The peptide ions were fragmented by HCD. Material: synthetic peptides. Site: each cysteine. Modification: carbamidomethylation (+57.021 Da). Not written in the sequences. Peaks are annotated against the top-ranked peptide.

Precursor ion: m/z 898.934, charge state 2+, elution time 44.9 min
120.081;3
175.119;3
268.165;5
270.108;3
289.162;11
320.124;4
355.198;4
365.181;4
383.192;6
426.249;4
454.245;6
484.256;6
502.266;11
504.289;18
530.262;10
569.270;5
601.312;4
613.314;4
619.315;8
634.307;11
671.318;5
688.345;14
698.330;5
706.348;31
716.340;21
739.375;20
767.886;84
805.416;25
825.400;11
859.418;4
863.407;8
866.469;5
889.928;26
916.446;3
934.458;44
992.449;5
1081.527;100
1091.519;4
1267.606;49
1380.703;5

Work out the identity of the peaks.
y1 175.119, y3 289.162, y5 504.289, y6 619.315, y7 706.348, y8 805.416, y9 934.458, y10 1081.527, y11 1267.606, y11^2 634.307, y13^2 739.375, y14^2 767.886, y15^2 825.400, b3 320.124, b5 530.262, b6 716.340, b7 863.407, b8 992.449, b9 1091.519, y9-18 916.446, b6-18 698.330, a5 502.266, a6 688.345, p-18^2 889.928, int GPL 268.165, int DGP 270.108, int DGPL 383.192, int GPLW 454.245, F immonium 120.081

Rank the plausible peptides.
FDGPLWFEVSDSKGGR (confidence 99%)

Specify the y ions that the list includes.
y1, y3, y5, y6, y7, y8, y9, y10, y11, y13, y14 and y15.

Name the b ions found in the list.
b3, b5, b6, b7, b8 and b9.

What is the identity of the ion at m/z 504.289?
m/z 504.289 = y5; the last 5 residues (SKGGR), charge 1+.